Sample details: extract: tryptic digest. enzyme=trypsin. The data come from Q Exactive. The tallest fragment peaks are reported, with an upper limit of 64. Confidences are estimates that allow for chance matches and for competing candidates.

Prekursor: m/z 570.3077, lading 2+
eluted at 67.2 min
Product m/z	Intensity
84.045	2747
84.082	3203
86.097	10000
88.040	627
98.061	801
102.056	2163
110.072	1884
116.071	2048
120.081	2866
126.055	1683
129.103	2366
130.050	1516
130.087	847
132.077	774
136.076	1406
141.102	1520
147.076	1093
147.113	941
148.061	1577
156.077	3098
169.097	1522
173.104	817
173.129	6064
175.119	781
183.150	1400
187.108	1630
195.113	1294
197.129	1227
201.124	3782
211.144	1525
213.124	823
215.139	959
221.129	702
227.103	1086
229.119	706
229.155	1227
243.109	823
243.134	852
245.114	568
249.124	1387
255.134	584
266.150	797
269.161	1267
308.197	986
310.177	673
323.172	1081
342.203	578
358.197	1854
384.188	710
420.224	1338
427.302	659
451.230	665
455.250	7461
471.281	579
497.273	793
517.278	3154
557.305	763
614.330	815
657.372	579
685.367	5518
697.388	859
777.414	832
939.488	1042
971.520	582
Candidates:
1. TVNQSLLDLH, 0.85
2. something unlisted, 0.15
Calculated monoisotopic mass: 1138.5982 Da
Bonds covered: 6 of 9
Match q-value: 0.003
Measured neutral mass: 1138.601 Da
Residues whose order the peaks leave open: T1-V2, N3-Q4, S5-L6
Explained peaks:
| m/z | ion |
|---|---|
| 156.08 | y1 |
| 269.16 | y2 |
| 384.19 | y3 |
| 497.27 | y4 |
| 697.39 | y6 |
| 939.49 | y8 |
| 201.12 | b2 |
| 173.13 | a2 |
| 342.20 | internal LLD |
| 84.05 | Imm-Q-NH3 |
| 86.10 | Imm-L/I |
| 88.04 | Imm-D |
| 110.07 | Imm-H |